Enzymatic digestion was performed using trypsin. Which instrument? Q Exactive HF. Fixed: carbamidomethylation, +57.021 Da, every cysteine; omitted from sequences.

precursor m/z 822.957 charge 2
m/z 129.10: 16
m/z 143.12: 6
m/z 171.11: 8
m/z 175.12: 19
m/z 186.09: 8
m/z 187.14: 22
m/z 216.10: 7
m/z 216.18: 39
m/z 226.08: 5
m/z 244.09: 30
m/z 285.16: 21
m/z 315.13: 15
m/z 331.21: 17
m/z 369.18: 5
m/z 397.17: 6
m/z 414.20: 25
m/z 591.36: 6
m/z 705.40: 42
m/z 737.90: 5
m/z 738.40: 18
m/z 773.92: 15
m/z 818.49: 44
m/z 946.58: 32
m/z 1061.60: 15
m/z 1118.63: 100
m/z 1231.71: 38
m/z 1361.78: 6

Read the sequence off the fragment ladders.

The neutral mass is 1643.899 Da for the 2+ precursor at m/z 822.957.

y fragments, read from the C-terminus, starting with one water and one proton (19.018):
y1 175.12: +156.10 = R
y(n) 331.21: +156.09 = a gap (could be R, or G + V, in either order)
y(n) 591.36: +260.15 = a gap (could be F + L/I, in either order)
y(n) 705.40: +114.04 = N
y(n) 818.49: +113.09 = L/I
y(n) 946.58: +128.09 = K
y(n) 1061.60: +115.02 = D
y(n) 1118.63: +57.03 = G
y(n) 1231.71: +113.08 = L/I
Beyond the last y ion, up to the whole peptide (MH+): 413.20 = residues left unassigned

b series from the N-terminal end, starting value H+ (1.007):
b2 171.11: +170.10 = a gap (could be A + V, or G + L/I, in either order)
b3 285.16: +114.05 = N
b4 414.20: +129.04 = E

Together the steps give <gap 170.10>NELGDKLN<gap 260.15><gap 156.09>R, with each open stretch written as its mass. Each L may be isoleucine.

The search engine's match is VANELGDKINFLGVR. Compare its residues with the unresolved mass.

170.10 Da is VA, whose residues add up to 170.106.
260.15 Da is FL, whose residues add up to 260.152.
156.09 Da is GV, whose residues add up to 156.090.
Whole peptide: calculated 1643.900 Da, measured 1643.899.

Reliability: 99%
Fragment ions: y10 1118.63 | y7 818.49 | y6 705.40 | y11 1231.71 | y8 946.58 | int NE 244.09 | b4 414.20 | b3 285.16 | y1 175.12 | y3 331.21 | y9 1061.60 | int ANE 315.13 | b2 171.11 | int AN 186.09 | int NE-CO 216.10 | y5 591.36 | b4-NH3 397.17 | a2 143.12 | y13++ 737.90 | int NE-H2O 226.08